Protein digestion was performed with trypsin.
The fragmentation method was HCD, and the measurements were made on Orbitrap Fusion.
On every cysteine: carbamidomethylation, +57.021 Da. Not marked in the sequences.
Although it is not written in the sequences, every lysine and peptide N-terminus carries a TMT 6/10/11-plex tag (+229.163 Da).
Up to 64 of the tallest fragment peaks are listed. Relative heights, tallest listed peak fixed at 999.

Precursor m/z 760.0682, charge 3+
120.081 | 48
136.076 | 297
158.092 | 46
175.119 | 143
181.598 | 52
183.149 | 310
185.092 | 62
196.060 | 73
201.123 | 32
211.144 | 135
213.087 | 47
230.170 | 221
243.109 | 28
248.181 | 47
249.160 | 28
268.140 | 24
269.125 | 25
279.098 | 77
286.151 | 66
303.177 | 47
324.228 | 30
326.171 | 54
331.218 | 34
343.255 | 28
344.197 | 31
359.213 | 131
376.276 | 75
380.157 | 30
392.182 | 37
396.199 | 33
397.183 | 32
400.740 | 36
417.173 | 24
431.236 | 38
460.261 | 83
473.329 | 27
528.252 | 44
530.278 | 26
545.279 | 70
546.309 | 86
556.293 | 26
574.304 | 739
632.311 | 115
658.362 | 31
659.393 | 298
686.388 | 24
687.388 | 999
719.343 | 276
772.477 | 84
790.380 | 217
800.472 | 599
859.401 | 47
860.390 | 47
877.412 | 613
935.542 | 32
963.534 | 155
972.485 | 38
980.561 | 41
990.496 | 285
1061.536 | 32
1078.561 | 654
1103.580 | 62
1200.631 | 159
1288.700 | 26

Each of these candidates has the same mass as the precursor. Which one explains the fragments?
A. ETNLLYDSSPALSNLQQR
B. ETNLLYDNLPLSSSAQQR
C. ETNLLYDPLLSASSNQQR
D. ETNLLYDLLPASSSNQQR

C
In terms of matched b and y ions, the counts are 12 for A, 11 for B, 19 for C and 15 for D.

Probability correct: 0.99
Explained peaks: 175.119: y1, 303.177: y2, 431.236: y3, 545.279: y4, 632.311: y5, 719.343: y6, 790.380: y7, 877.412: y8, 990.496: y9, 1103.580: y10, 1200.631: y11, 359.213: b1, 460.261: b2, 574.304: b3, 687.388: b4, 800.472: b5, 963.534: b6, 1078.561: b7, 1288.700: b9, 158.092: y1-NH3, 286.151: y2-NH3, 528.252: y4-NH3, 859.401: y8-H2O, 860.390: y8-NH3, 972.485: y9-H2O, 556.293: b3-H2O, 1061.536: b7-NH3, 331.218: a1, 546.309: a3, 659.393: a4, 772.477: a5, 935.542: a6, 183.149: internal PL-CO, 185.092: internal DP-CO, 201.123: internal LS, 211.144: internal PL, 213.087: internal DP, 243.109: internal NQ, 279.098: internal YD, 324.228: internal PLL, 326.171: internal DPL, 392.182: internal LYD, 417.173: internal SSNQ, 136.076: imm. Y, 230.170: intact tag